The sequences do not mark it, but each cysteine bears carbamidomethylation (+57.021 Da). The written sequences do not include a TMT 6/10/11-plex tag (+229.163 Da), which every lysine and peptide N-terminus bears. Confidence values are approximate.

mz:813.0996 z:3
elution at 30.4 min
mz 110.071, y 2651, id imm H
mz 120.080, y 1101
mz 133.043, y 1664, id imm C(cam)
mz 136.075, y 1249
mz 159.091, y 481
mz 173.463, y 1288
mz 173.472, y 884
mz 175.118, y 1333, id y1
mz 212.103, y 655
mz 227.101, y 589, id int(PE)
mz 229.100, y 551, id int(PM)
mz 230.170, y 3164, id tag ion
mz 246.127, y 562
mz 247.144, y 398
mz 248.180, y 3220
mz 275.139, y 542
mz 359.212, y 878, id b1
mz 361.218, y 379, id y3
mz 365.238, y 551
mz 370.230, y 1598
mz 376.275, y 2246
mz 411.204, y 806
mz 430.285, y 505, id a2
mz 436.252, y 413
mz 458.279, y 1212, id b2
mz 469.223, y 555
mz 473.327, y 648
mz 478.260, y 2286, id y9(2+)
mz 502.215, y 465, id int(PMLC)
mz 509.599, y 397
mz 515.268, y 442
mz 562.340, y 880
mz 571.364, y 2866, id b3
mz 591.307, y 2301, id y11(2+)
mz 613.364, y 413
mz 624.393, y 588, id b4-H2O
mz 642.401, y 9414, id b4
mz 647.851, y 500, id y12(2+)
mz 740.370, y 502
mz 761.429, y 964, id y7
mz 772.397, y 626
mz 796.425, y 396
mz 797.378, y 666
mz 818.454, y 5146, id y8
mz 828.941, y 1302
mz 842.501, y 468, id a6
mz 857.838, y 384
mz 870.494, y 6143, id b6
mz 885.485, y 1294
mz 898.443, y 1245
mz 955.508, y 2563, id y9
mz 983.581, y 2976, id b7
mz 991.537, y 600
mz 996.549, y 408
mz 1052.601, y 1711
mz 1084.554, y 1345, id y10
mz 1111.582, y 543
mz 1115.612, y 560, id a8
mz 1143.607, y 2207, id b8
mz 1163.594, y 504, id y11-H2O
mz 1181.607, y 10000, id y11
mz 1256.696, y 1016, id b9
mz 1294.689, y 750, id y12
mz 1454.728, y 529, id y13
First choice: EVIAPMLCLPEHGGMVISVR 99%
Molecular formula: C104[13C]4H182N27[15N]O29S3; Theoretical neutral mass: 2436.2894 Da; Precursor error: -5.1 ppm; Intensity explained: 70%; Cleavages seen: 14 of 19; Protein match: DMAP1-binding domain-containing protein (CTHT_0022200, G0S415); Location: 621-640; Organism: Chaetomium thermophilum

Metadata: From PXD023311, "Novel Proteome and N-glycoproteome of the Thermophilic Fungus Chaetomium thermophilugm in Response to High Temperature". Species of origin: Thermochaetoides thermophila. Experimental condition: strain: CGMCC 3.17990; material: mycelium; medium: CCM medium; time: 3 days growth; temperature: 30, 50 and 55 °C mixed in one TMT set; fraction: 15. Proteolytic enzyme: trypsin. Spectra from Q Exactive Plus, fragmentation method HCD.